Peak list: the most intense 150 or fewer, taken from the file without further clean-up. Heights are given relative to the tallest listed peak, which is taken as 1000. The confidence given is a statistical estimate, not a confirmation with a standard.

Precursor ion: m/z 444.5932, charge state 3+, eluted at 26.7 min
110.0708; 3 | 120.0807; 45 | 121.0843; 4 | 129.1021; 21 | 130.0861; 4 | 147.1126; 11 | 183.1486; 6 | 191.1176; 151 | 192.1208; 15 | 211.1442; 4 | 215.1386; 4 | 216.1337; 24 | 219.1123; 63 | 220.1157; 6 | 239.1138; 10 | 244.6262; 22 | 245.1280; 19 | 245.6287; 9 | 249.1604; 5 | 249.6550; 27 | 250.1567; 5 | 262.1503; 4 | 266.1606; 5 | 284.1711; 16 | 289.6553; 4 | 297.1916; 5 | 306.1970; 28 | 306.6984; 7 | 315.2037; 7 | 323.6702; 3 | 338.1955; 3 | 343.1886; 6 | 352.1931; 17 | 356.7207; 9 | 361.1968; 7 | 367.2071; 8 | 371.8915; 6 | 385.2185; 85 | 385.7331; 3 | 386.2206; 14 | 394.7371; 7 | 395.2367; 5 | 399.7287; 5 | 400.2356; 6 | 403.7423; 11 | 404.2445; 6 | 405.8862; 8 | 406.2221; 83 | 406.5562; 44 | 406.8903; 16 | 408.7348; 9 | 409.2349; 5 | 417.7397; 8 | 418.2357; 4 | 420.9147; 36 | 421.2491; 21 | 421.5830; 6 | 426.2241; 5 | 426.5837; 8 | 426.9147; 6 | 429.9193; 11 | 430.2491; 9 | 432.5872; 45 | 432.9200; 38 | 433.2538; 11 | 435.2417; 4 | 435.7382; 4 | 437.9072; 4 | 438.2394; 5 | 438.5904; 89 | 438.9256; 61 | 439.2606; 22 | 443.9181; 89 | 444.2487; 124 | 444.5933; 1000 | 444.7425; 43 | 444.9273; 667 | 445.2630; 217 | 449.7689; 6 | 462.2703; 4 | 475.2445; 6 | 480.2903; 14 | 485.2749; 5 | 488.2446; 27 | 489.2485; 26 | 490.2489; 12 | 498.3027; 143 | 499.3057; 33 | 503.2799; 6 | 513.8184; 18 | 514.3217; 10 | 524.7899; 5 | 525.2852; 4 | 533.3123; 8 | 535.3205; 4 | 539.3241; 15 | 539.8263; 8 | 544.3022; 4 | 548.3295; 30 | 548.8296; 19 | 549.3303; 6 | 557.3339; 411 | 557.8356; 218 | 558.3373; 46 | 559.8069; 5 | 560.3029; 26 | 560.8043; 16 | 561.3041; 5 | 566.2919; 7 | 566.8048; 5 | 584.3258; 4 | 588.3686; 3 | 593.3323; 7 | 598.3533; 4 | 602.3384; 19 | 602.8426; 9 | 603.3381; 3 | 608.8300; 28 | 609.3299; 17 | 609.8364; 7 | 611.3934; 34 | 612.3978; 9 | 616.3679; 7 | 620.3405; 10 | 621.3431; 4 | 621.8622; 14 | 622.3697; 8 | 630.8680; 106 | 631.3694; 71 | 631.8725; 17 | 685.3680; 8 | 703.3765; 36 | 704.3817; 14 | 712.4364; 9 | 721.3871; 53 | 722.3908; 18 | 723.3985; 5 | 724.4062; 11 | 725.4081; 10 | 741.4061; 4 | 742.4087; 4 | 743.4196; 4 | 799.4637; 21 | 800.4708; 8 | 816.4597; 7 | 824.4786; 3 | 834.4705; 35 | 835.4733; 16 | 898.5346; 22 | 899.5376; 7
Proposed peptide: AFSKVSTLITHK
Certainty: very high
Theoretical neutral mass: 1330.7609 Da
Precursor mass error: -2.3 ppm
Backbone bonds with an ion: 11 of 11
Precursor neutral mass: 1330.758 Da
Fragment matches: immonium H at 110.0708 | immonium F at 120.0807 | immonium F 13C at 121.0843 | y1-H2O at 129.1021 | y1-NH3 at 130.0861 | y1 at 147.1126 | a2 at 191.1176 | a2 13C at 192.1208 | internal TL at 215.1386 | internal SK at 216.1337 | b2 at 219.1123 | b2 13C at 220.1157 | internal TH at 239.1138 | y4++ at 249.6550 | y4++ 13C at 250.1567 | y2-H2O at 266.1606 | y2 at 284.1711 | y5-H2O++ at 297.1916 | y5++ at 306.1970 | y5++ 13C at 306.6984 | internal SKV at 315.2037 | b7-H2O++ at 352.1931 | y6++ at 356.7207 | b7++ at 361.1968 | y3-H2O at 367.2071 | y10+++ at 371.8915 | y3 at 385.2185 | y3 13C at 386.2206 | y7++ at 400.2356 | b8-H2O++ at 408.7348 | b8-H2O++ 13C at 409.2349 | b8++ at 417.7397 | y11+++ at 420.9147 | y11+++ 13C at 421.2491 | y11+++ 13C2 at 421.5830 | parent-H2O+++ at 438.5904 | parent-H2O+++ 13C at 438.9256 | parent-H2O+++ 13C2 at 439.2606 | parent+++ at 444.5933 | parent+++ 13C at 444.9273 | parent+++ 13C2 at 445.2630 | y8++ at 449.7689 | internal FSKV at 462.2703 | y4-H2O at 480.2903 | y4 at 498.3027 | y4 13C at 499.3057 | y9++ at 513.8184 | y9++ 13C at 514.3217 | b5 at 533.3123 | y10-H2O++ at 548.3295 | y10-H2O++ 13C at 548.8296 | y10-H2O++ 13C2 at 549.3303 | y10++ at 557.3339 | y10++ 13C at 557.8356 | y10++ 13C2 at 558.3373 | b11-H2O++ at 584.3258 | b11++ at 593.3323 | b6 at 620.3405 | b6 13C at 621.3431 | y11-H2O++ at 621.8622 | y11-H2O++ 13C at 622.3697 | y11++ at 630.8680 | y11++ 13C at 631.3694 | y11++ 13C2 at 631.8725 | b7-H2O at 703.3765 | b7-H2O 13C at 704.3817 | y6 at 712.4364 | b7 at 721.3871 | b7 13C at 722.3908 | b7 13C2 at 723.3985 | y7 at 799.4637 | y7 13C at 800.4708 | b8-H2O at 816.4597 | b8 at 834.4705 | b8 13C at 835.4733 | y8 at 898.5346 | y8 13C at 899.5376

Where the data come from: Recorded for this sample: run type: standard. Fragmentation was done with HCD. Source: synthetic peptides.